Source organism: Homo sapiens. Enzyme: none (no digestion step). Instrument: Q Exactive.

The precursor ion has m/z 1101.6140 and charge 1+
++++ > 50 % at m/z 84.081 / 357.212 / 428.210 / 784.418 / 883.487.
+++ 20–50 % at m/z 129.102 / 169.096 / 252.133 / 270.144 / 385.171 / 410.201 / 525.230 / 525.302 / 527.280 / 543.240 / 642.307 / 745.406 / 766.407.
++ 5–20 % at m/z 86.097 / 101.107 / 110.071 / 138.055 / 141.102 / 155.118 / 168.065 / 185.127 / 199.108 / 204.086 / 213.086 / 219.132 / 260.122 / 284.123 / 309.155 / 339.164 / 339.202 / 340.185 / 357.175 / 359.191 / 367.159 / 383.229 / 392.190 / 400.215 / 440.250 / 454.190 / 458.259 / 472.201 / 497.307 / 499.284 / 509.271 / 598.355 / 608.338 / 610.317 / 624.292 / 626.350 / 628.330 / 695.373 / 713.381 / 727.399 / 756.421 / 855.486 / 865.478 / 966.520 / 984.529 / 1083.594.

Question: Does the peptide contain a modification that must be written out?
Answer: No modifications to list.

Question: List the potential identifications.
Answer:
1. KLDPATSAVTV (99%)

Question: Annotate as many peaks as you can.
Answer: 219.132 [y2], 745.406 [y8], 357.212 [b3], 525.302 [b5], 626.350 [b6], 713.381 [b7], 784.418 [b8], 883.487 [b9], 984.529 [b10], 458.259 [y5-H2O], 727.399 [y8-H2O], 608.338 [b6-H2O], 695.373 [b7-H2O], 766.407 [b8-H2O], 865.478 [b9-H2O], 966.520 [b10-H2O], 101.107 [a1], 497.307 [a5], 598.355 [a6], 756.421 [a8], 855.486 [a9], 1083.594 [prec-H2O], 252.133 [internal PAT-H2O], 260.122 [internal ATS], 270.144 [internal PAT], 284.123 [internal DPA], 357.175 [internal PATS], 359.191 [internal TSAV], 385.171 [internal DPAT], 428.210 [internal PATSA], 527.280 [internal PATSAV], 84.081 [immonium K-NH3], 86.097 [immonium L/I]

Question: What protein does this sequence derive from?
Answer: Kelch repeat and BTB domain-containing protein 4 (KBTBD4, Q9NVX7), residues 508 to 518.